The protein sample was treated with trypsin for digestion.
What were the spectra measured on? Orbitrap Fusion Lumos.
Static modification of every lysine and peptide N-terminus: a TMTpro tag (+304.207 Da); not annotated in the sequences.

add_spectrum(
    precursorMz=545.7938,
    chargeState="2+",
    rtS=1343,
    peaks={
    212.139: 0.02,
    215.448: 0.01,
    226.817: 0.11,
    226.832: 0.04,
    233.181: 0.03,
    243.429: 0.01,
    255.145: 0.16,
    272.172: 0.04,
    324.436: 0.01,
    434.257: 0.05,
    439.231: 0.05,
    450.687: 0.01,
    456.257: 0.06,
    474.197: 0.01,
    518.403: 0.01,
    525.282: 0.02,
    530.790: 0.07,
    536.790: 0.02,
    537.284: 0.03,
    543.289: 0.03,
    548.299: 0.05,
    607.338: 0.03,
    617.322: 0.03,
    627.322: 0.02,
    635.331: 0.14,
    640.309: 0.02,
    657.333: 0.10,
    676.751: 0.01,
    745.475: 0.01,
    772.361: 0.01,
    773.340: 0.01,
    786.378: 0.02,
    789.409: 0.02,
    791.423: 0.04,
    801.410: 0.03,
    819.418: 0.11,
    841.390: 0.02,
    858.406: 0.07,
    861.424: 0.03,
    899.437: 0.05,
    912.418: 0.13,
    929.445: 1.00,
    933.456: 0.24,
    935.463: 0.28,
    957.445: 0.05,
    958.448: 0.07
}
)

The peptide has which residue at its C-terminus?
The residue is arginine (R).

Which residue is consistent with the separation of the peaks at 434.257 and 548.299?
The separation is 114.042, consistent with asparagine (N) at residue mass 114.043.

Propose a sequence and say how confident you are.
ENSPSPR (firm, 98%)

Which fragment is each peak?
- 255.145: y2-NH3
- 272.172: y2
- 434.257: b1
- 439.231: y4-NH3
- 456.257: y4
- 525.282: y5-H2O
- 536.790: precursor-H2O²⁺
- 537.284: precursor-NH3²⁺
- 543.289: y5
- 548.299: b2
- 607.338: a3
- 617.322: b3-H2O
- 635.331: b3
- 640.309: y6-NH3
- 657.333: y6
- 791.423: a5
- 801.410: b5-H2O
- 819.418: b5
- 899.437: b6-NH3

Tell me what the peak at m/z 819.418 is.
Ion b5 is the peak at m/z 819.418: the first 5 residues (ENSPS), charge 1+.

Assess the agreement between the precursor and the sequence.
Theory gives m/z 545.7942; the error is then -0.8 ppm.

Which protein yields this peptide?
Uncharacterized protein (Bd0225, Q6MR73), residues 277 to 283.